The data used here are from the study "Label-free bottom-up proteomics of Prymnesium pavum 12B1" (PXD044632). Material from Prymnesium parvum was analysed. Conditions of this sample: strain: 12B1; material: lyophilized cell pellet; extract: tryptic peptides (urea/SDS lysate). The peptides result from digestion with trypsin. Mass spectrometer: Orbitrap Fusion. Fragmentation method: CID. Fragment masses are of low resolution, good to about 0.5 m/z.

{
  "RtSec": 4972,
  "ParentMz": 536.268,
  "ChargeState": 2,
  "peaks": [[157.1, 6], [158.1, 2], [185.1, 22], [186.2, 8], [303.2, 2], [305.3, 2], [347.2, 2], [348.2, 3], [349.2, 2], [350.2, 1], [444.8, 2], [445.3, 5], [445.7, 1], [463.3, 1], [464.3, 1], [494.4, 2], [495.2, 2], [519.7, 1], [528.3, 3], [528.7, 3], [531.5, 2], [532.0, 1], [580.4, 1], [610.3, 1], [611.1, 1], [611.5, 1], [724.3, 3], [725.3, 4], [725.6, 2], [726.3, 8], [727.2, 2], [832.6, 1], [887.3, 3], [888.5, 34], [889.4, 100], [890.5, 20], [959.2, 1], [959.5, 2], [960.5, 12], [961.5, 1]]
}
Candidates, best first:
1. LAYDDFSLK - 0.90
Modified residues: none; Chemical formula: C50H74N10O16; Intensity explained: 17%; Cleavages seen: 3 of 8; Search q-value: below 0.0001; Source protein: Glycerol-3-phosphate dehydrogenase [NAD(+)] (AB1Y20_005393, A0AB34J407); Residues: 198-206; Neutral mass: 1070.521 Da; Residues whose order the peaks leave open: L1-A2, D4-F6, S7-K9
Explained peaks:
| m/z | ion |
|---|---|
| 347.2 | y3 |
| 724.3 | y6 |
| 887.3 | y7 |
| 185.1 | b2 |
| 348.2 | b3 |
| 725.3 | b6 |
| 445.3 | b4-H2O |
| 157.1 | a2 |